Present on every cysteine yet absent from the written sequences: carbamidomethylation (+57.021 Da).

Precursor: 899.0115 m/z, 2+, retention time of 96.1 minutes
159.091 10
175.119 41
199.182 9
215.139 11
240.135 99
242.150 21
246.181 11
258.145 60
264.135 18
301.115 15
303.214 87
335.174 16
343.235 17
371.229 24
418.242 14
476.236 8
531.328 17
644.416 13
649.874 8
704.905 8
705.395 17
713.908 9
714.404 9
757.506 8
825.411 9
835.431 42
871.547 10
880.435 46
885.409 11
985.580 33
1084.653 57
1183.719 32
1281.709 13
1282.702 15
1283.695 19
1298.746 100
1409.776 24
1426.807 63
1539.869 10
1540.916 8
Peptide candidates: {"GSIIQN[Deamidated]VVNNLIIDKR": "secure"}
PTMs: deamidation on N6 | Calculated monoisotopic mass: 1796.0156 Da | Intensity explained: 78% | Backbone bonds with an ion: 12 of 15 | Precursor neutral mass: 1796.008 Da | Residues the ladder does not order: G1-I3, N10-L11
Ions assigned: y11 (1298.746), b3-H2O (240.135), y2 (303.214), y12 (1426.807), b3 (258.145), y9 (1084.653), y1 (175.119), y8 (985.580), y10 (1183.719), y12-NH3 (1409.776), b4 (371.229), internal IQ (242.150), y11-NH3 iso2 (1283.695), y12-NH3^2+ (705.395), y4 (531.328), a4 (343.235), y11-NH3 iso1 (1282.702), y3 (418.242), y11-NH3 (1281.709), y5 (644.416), y7 (871.547), y12^2+ iso1 (714.404), y12^2+ (713.908), y12-H2O^2+ (704.905), y11^2+ (649.874)

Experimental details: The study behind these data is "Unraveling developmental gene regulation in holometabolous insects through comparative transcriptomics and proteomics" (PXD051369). The origin of the sample is Bombyx mori. The sample: material: whole animal; time: egg, freshly laid (white); stage: egg. The peptides result from digestion with trypsin. Instrument and fragmentation method: Orbitrap Exploris 480, HCD.